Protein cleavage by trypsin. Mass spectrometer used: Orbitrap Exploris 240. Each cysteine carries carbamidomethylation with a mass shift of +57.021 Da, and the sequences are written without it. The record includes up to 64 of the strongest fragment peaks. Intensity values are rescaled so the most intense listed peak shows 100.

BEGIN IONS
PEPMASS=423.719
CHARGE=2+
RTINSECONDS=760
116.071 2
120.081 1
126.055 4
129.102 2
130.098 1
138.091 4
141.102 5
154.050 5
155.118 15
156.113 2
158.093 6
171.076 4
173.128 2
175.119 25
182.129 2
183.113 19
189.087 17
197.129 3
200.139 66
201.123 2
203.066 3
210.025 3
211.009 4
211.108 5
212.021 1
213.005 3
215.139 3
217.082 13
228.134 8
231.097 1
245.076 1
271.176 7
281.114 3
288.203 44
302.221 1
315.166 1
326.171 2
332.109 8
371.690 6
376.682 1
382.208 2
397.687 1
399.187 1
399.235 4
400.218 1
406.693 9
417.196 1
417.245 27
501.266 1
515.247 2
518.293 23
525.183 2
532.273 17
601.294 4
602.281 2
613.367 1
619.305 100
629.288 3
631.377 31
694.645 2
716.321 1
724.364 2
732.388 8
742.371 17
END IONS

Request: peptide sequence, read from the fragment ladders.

The precursor at m/z 423.719 with charge 2+ has a neutral mass of 845.423 Da.

y ions in order from the C-terminus, measured from water plus a proton (19.018):
y1 175.119: +156.101 = R
y2 288.203: +113.084 = L/I
y3 417.245: +129.042 = tentatively E
y4 532.273: +115.028 = D
y5 619.305: +87.032 = S
y6 732.388: +113.083 = L/I
Last y ion to MH+: 114.04 = N

In the b series, reading runs from the N-terminus and begins at a proton (1.007):
b2 228.134: +227.127 = a mass that would fit A + R, or L/I + N, or Q + V
b3 315.166: +87.032 = S

Putting the steps together: NLSD(129.042 Da)LR. This is not a full sequence. L = Leu or Ile.

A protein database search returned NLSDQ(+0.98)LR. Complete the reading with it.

129.042: Q(+0.98), 129.043 by calculation
Its calculated mass is 845.424 Da, and the precursor gives 845.423.

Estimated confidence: 0.99
Fragment ions:
175.119 → y1
288.203 → y2
417.245 → y3
532.273 → y4
619.305 → y5
732.388 → y6
228.134 → b2
315.166 → b3
158.093 → y1-NH3
271.176 → y2-NH3
399.235 → y3-H2O
400.218 → y3-NH3
515.247 → y4-NH3
601.294 → y5-H2O
602.281 → y5-NH3
211.108 → b2-NH3
200.139 → a2
173.128 → internal LS-CO
183.113 → internal LS-H2O
201.123 → internal LS
203.066 → internal SD
217.082 → internal DQ(+0.98)-CO
245.076 → internal DQ(+0.98)
332.109 → internal SDQ(+0.98)